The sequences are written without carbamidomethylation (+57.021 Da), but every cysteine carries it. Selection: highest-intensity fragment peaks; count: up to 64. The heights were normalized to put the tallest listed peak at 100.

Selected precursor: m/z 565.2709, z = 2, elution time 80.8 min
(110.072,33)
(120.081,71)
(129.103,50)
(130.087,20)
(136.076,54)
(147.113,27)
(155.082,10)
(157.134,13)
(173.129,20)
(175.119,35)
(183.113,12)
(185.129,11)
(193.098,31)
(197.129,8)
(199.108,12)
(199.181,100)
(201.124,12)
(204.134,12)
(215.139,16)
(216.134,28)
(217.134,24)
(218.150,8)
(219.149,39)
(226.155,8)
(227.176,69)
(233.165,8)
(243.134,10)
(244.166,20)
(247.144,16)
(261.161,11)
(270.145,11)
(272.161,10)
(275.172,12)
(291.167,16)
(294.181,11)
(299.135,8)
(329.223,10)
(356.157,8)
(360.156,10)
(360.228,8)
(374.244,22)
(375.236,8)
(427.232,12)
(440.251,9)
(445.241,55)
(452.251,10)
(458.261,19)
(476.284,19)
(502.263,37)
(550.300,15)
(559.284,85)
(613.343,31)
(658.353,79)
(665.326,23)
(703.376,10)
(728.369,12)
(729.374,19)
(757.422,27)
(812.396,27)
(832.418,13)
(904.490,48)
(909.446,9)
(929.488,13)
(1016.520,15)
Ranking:
1. GYPFDFQGAK, 0.99
Mods: none | Monoisotopic mass: 1128.5240 Da | Error: +2.9 ppm | Intensity explained: 24% | Backbone bonds with an ion: 7 of 9 | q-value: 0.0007 | Protein's organism: Mus musculus | Order not shown by the fragments: G1-Y2, F6-Q7
Matched peaks: 147.113 y1, 218.150 y2, 275.172 y3, 550.300 y5, 665.326 y6, 812.396 y7, 909.446 y8, 129.103 y1-H2O, 130.087 y1-NH3, 201.124 y2-NH3, 193.098 a2, 360.156 internal-PFD, 120.081 immonium F, 136.076 immonium Y
Probable second peptide in the scan: IIFVVGGPGSGK, charge 2, m/z 565.84; its peaks: 204.134 y2, 227.176 b2, 291.167 y3, 374.244 b3, 445.241 y5, 502.263 y6, 559.284 y7, 658.353 y8, 757.422 y9, 904.490 y10

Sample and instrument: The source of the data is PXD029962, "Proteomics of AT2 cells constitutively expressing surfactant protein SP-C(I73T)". Species sampled: Mus musculus. Experimental condition: strain: C57BL/6J; material: isolated lung alveolar type 2 cells; genotype: wild type (WT/CreERT). Proteins were cut into peptides with trypsin. Instrument used: Q Exactive HF. Fragmentation used: HCD.